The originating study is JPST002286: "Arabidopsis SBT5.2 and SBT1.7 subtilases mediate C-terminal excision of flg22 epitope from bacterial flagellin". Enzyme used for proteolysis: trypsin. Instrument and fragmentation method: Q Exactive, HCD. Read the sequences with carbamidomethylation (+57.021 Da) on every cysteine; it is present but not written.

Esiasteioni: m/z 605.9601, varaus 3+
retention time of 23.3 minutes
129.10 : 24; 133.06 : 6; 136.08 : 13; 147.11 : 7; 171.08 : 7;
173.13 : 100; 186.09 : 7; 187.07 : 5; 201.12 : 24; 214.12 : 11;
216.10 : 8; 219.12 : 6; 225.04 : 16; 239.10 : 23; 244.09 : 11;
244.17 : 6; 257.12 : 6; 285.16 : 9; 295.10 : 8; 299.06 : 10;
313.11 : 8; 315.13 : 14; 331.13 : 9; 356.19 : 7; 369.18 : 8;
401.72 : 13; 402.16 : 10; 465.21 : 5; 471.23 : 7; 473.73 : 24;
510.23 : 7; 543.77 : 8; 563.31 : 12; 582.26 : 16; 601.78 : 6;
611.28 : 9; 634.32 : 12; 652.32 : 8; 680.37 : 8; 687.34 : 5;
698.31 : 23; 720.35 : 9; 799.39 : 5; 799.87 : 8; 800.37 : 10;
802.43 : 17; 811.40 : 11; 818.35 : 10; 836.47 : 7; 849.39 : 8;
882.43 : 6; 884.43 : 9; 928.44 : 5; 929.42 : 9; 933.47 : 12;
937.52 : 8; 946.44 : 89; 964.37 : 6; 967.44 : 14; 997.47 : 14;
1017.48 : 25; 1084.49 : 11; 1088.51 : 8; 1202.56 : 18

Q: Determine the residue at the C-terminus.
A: K, lysine.

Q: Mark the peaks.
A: a2 = 173.13, y8 = 946.44, y9 = 1017.48, b2 = 201.12, y8^2 = 473.73, y1-H2O = 129.10, y11 = 1202.56, QDA internal = 315.13, VN internal = 214.12, QD internal = 244.09, y15-NH3^2+i = 800.37, y6 = 720.35, AVN internal = 285.16, y8-NH3 = 929.42, QD-CO internal = 216.10, y7 = 849.39, y10 = 1088.51, AAPE internal = 369.18, y15-NH3^2 = 799.87, AVNA internal = 356.19, y1 = 147.11, NA internal = 186.09, y11^2 = 601.78, NAA internal = 257.12, y8-NH3^2 = 465.21, b8 = 799.39, y8-H2O = 928.44, DA internal = 187.07

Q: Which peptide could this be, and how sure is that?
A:
1) TVQDAVNAAPEDNGMRK 99%

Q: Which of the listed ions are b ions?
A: b2 and b8.